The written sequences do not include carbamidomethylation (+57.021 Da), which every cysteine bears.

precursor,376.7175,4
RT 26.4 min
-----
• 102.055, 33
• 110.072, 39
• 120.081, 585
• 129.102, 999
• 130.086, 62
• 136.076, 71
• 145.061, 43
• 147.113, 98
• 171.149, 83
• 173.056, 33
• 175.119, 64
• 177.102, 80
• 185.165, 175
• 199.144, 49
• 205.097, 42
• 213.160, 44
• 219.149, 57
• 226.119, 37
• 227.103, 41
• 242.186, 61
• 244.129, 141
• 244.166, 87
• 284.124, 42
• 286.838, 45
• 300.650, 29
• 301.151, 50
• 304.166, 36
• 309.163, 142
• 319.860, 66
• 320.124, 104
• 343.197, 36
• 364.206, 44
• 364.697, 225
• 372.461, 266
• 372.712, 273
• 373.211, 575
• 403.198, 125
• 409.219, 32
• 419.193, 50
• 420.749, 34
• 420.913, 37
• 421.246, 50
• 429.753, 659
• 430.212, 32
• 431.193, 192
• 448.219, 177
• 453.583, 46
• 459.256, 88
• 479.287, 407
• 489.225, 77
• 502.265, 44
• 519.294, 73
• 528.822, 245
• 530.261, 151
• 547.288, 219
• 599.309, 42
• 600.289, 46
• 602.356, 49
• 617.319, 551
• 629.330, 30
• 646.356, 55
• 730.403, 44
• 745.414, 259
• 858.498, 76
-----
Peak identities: 147.113 -> y1 +K | 617.319 -> y5 | 309.163 -> y5 2+ | 745.414 -> y6 +K | 373.211 -> y6 2+ | 858.498 -> y7 +L | 429.753 -> y7 2+ | 286.838 -> y7 3+ | 479.287 -> y8 2+ +V | 319.860 -> y8 3+ | 528.822 -> y9 2+ +V | 602.356 -> y10 2+ +F | 420.913 -> y11 3+ +G | 459.256 -> y12 3+ +N[Deamidated] | 244.129 -> b2 +KN[Deamidated] | 301.151 -> b3 +G | 448.219 -> b4 +F | 547.288 -> b5 +V | 646.356 -> b6 +V | 129.102 -> y1-H2O | 130.086 -> y1-NH3 | 600.289 -> y5-NH3 | 300.650 -> y5-NH3 2+ | 364.697 -> y6-NH3 2+ | 226.119 -> b2-H2O | 227.103 -> b2-NH3 | 284.124 -> b3-NH3 | 430.212 -> b4-H2O | 431.193 -> b4-NH3 | 530.261 -> b5-NH3 | 629.330 -> b6-NH3 | 519.294 -> a5 | 372.461 -> precursor-NH3 4+ | 145.061 -> internal N[Deamidated]G-CO | 171.149 -> internal VV-CO | 173.056 -> internal N[Deamidated]G | 177.102 -> internal GF-CO | 185.165 -> internal VL-CO | 199.144 -> internal VV | 205.097 -> internal GF | 213.160 -> internal VL | 242.186 -> internal LK | 304.166 -> internal GFV | 320.124 -> internal N[Deamidated]GF | 419.193 -> internal N[Deamidated]GFV | 120.081 -> imm F | 372.712 -> precursor-NH3 4+ iso1 | 421.246 -> y11 3+ iso1
Call: KN[Deamidated]GFVVLKGRPCK (prob. 99%)
Modified residues: deamidation on N2 | Chemical formula: C67H114N20O17S | Precursor mass error: +1.2 ppm | Bonds covered: 9 of 12

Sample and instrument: Material from Homo sapiens was analysed. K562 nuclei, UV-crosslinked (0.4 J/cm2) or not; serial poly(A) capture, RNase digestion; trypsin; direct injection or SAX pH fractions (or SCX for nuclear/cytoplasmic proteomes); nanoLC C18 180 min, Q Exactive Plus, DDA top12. The protease used was trypsin. Fragmentation was carried out by HCD.